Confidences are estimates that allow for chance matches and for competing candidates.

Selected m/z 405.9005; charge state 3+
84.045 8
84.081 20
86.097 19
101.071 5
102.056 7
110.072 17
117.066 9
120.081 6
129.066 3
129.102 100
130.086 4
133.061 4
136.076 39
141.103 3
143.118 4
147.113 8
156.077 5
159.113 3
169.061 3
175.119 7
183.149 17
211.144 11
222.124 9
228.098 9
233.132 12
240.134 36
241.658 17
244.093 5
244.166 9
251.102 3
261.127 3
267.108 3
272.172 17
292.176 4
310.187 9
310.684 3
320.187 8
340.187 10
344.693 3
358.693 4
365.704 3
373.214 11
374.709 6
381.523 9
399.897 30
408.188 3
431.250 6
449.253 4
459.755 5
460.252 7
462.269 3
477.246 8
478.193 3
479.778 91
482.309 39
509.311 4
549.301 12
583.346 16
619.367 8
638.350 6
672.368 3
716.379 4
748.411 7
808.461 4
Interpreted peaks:
175.119 → y1
272.172 → y2
482.309 → y4
241.658 → y4^2+
619.367 → y5
310.187 → y5^2+
748.411 → y6
374.709 → y6^2+
431.250 → y7^2+
479.778 → y8^2+
320.187 → y8^3+
365.704 → y6-18^2+
240.134 → b2-18
716.379 → b6-18
358.693 → b6-18^2+
102.056 → a1
399.897 → precursor-18^3+
183.149 → PL-28 internal
211.144 → PL internal
267.108 → EH internal
340.187 → PLE internal
477.246 → PLEH internal
84.045 → immonium E-18
84.081 → immonium K-17
86.097 → immonium L/I
110.072 → immonium H
Candidate peptides: {"EKPLEHPIPR": "99%"}
Modified residues: none
Theoretical neutral mass: 1214.6772 Da
Precursor error: +2.1 ppm
Protein match: Pqn-22 (WBGene00091797, A0A2A6C496)
Protein positions: 66-75

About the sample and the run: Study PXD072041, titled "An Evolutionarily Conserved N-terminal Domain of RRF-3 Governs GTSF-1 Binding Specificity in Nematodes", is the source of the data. Organisms in this study: Caenorhabditis briggsae and Pristionchus pacificus. The sample was digested using trypsin. Fragment spectra were generated by HCD and measured on Q Exactive Plus.